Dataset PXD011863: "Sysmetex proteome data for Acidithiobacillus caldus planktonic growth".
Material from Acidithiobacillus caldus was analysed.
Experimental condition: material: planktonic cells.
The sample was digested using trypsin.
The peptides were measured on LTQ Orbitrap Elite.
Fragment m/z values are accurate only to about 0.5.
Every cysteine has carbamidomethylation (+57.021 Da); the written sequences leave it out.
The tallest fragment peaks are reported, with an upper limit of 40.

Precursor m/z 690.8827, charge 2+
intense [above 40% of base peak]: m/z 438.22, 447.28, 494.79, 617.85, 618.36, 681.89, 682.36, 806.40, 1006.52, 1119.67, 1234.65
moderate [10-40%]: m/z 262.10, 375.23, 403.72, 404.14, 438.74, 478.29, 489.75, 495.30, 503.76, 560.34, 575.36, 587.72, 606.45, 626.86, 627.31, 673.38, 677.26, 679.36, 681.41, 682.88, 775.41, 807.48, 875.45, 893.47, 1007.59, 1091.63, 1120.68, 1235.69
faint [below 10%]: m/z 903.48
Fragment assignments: {"y2+ +DK": 262.10, "y3+ +I": 375.23, "y5+ +SI": 575.36, "y7+ +AE": 775.41, "y8+ +Q": 903.48, "b4+": 478.29, "b5+ +Q": 606.45, "b6+ +A": 677.26, "b7+ +E": 806.40, "b7++": 403.72, "b8+ +S": 893.47, "b8++": 447.28, "b9+ +I": 1006.52, "b9++": 503.76, "b10+ +I": 1119.67, "b10++": 560.34, "b11+ +D": 1234.65, "b11++": 617.85, "b8-H2O+": 875.45, "a10+": 1091.63, "p-H2O++": 682.36, "b7+ isotope": 807.48, "b9+ isotope": 1007.59, "b10+ isotope": 1120.68, "b11+ isotope": 1235.69}
Interpretation: RALHQAESIIDK (99%)
PTMs: none | Chemical formula: C59H101N19O19 | Calculated mass: 1379.7521 Da | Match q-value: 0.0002 | Neutral mass: 1379.751 Da